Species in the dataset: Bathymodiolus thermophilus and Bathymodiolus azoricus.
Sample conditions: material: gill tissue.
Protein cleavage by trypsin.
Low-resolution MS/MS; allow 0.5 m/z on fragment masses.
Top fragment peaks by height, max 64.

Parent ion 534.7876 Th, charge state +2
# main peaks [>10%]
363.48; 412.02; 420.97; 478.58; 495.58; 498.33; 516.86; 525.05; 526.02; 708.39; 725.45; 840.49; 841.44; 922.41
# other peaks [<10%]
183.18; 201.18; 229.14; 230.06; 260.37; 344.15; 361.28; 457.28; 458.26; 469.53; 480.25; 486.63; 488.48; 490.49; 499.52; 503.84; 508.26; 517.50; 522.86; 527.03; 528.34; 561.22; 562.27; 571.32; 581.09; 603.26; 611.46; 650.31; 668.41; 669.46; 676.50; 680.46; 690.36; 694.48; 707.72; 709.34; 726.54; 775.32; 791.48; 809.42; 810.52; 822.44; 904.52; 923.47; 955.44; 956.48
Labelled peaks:
- b2+, 229.14
- y2+, 260.37
- b3+, 344.15
- y3+, 361.28
- y7++, 363.48
- y8-H2O++, 412.02
- y8++, 420.97
- y9++, 478.58
- y4-H2O+, 480.25
- y4+, 498.33
- y4+ isotope, 499.52
- precursor-H2O++, 526.02
- y5+, 611.46
- y6+, 668.41
- y6+ isotope, 669.46
- b7+, 708.39
- b7+ isotope, 709.34
- y7+, 725.45
- y7+ isotope, 726.54
- b8+, 809.42
- b8+ isotope, 810.52
- y8-H2O+, 822.44
- y8+, 840.49
- y8+ isotope, 841.44
- b9-H2O+, 904.52
- b9+, 922.41
- b9+ isotope, 923.47
- y9+, 955.44
- y9+ isotope, 956.48
Rank 1: LDDGGLHTLK
Probability correct: 0.99
Other possibilities: -
Chemical formula: C46H77N13O16
Precursor error: -0.4 ppm
Share of listed intensity explained: 77%
Cleavages seen: 9 of 9
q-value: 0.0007
Source protein: AprB (aprB, A8JZM2)
Neutral mass: 1067.561 Da
Order not shown by the fragments: none